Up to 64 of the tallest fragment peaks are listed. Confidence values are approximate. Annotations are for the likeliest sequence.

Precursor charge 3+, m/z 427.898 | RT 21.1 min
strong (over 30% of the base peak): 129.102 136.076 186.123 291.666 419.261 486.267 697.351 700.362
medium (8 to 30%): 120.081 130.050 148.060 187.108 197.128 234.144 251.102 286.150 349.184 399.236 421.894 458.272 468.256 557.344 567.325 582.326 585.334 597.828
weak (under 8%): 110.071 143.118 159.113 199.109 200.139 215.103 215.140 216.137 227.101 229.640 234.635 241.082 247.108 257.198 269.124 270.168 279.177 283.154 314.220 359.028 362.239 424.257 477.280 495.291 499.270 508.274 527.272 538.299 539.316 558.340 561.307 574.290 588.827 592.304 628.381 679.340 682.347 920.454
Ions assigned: 234.144 y(2)+ +KS, 362.239 y(3)+ +K, 419.261 y(4)+ +G, 582.326 y(5)+ +Y, 291.666 y(5)++, 697.351 y(6)+ +D, 349.184 y(6)++, 286.150 b(2)+ +ER, 399.236 b(3)+ +L, 486.267 b(4)+ +S, 585.334 b(5)+ +V, 700.362 b(6)+ +D, 920.454 b(8)+ +YG, 588.827 b(10)++ +KK, 216.137 y(2)-H2O+, 283.154 y(5)-NH3++, 679.340 y(6)-H2O+, 269.124 b(2)-NH3+, 468.256 b(4)-H2O+, 234.635 b(4)-H2O++, 567.325 b(5)-H2O+, 682.347 b(6)-H2O+, 458.272 a(4)+, 557.344 a(5)+, 421.894 p-H2O+++, 159.113 internal-SV-CO, 186.123 internal-GK, 187.108 internal-SV, 215.103 internal-VD, 257.198 internal-KK, 314.220 internal-GKK, 477.280 internal-YGKK, 136.076 imm. Y
Suggested sequence: ERLSVDYGKKS
Confidence in the match: 99%
Share of listed intensity explained: 68%; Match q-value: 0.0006; Stretches of unproven order: E1-R2

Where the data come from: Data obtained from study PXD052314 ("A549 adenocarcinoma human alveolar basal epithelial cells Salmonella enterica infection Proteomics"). The study covers Escherichia coli and Homo sapiens. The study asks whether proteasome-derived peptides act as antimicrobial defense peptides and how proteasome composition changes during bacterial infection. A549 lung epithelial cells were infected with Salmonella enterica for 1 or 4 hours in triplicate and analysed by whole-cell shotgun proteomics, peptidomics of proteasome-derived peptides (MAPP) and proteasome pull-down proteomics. Which protease was used? None; the peptides were measured undigested. Mass spectrometer Orbitrap Exploris 480, fragmentation HCD.